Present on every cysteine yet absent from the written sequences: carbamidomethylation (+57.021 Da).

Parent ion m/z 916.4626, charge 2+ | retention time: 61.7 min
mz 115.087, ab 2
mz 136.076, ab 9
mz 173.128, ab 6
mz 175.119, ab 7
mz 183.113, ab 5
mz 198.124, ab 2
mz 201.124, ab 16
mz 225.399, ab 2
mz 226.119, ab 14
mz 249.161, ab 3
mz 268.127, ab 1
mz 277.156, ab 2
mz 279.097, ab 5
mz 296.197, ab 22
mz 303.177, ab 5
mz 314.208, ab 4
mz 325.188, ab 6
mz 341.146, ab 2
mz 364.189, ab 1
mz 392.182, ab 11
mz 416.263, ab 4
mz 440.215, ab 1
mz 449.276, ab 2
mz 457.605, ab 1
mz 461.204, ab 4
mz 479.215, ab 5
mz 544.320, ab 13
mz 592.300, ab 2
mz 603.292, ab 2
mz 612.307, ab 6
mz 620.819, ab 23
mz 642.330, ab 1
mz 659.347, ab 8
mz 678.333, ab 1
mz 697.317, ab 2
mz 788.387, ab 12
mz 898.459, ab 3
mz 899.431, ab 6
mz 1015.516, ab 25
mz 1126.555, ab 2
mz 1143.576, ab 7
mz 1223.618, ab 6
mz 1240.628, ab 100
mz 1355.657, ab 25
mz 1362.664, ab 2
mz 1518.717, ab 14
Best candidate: LSIYDPQVQEDQIQR
Conf.: 0.99
Mods: none | Elemental formula: C79H126N22O28 | Calculated mass: 1830.9112 Da | Precursor mass error: -0.3 ppm | Cleavages seen: 12 of 14 | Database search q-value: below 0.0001 | From protein: UDP-glucose 6-dehydrogenase (LOC101263958, A0A3Q7F9B8) | Protein's organism: Solanum lycopersicum | Observed mass: 1830.911 Da
Annotation: 175.119 y1; 303.177 y2; 416.263 y3; 544.320 y4; 659.347 y5; 788.387 y6; 1015.516 y8; 1143.576 y9; 1240.628 y10; 620.819 y10++; 1355.657 y11; 678.333 y11++; 1518.717 y12; 201.124 b2; 314.208 b3; 592.300 b5; 899.431 y7-NH3; 1126.555 y9-NH3; 612.307 y10-NH3++; 183.113 b2-H2O; 296.197 b3-H2O; 173.128 a2; 198.124 PQ-CO internal; 226.119 PQ internal; 249.161 IY-CO internal; 277.156 IY internal; 279.097 YD internal; 325.188 PQV internal; 341.146 DPQ internal; 364.189 SIY internal; 392.182 IYD internal; 440.215 DPQV internal; 479.215 SIYD internal; 697.317 PQVQED internal; 136.076 immonium Y

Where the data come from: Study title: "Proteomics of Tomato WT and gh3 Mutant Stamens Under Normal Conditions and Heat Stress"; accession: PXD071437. The sample was taken from Solanum lycopersicum. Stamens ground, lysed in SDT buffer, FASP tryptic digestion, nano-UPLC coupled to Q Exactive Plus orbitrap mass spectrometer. Sample details: strain: Micro-Tom; material: stamens from 10 mm floral buds. Protease used: trypsin.